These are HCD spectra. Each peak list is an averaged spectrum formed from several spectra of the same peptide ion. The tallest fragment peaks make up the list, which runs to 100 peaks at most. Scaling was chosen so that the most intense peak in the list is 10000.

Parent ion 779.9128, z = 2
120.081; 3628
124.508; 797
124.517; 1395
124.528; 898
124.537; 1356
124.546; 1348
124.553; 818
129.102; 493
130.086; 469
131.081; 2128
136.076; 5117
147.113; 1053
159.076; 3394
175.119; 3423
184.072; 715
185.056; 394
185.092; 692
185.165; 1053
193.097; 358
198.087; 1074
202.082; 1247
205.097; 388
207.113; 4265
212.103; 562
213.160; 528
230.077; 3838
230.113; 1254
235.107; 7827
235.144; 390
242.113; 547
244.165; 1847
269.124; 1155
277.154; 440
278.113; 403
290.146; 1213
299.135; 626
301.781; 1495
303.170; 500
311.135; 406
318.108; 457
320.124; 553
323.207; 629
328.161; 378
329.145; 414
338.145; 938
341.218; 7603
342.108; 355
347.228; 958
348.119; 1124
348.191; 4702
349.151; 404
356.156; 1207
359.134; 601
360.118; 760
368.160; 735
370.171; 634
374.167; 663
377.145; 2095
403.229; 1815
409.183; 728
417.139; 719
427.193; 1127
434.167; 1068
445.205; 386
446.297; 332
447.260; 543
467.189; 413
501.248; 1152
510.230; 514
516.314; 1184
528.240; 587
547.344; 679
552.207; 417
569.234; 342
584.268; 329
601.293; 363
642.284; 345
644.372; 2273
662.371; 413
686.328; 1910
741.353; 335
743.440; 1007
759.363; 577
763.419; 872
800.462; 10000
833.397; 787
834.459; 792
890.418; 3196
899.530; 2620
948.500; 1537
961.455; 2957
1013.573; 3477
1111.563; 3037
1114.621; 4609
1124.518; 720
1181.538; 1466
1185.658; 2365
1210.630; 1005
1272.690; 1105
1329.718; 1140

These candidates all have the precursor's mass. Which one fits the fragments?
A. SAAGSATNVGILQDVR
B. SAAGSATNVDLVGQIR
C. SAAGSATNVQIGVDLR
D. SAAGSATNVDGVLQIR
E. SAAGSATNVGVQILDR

Option E, SAAGSATNVGVQILDR. For the b and y ions, the match counts are 14 for A, 13 for B, 14 for C, 13 for D and 18 for E.

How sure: high
Fragment ions: {"a2": 131.081, "b2": 159.076, "y1": 175.119, "b3-H2O": 212.103, "b3": 230.113, "b4-H2O": 269.124, "y2": 290.146, "internal VQI": 341.218, "b5-H2O": 356.156, "b5": 374.167, "y3": 403.229, "b6-H2O": 427.193, "b6": 445.205, "y4": 516.314, "b7-H2O": 528.240, "b8-H2O": 642.284, "y5": 644.372, "b9-H2O": 741.353, "y6": 743.440, "b9": 759.363, "y7": 800.462, "y8": 899.530, "y9": 1013.573, "y10": 1114.621, "y11": 1185.658, "y12": 1272.690, "y13": 1329.718}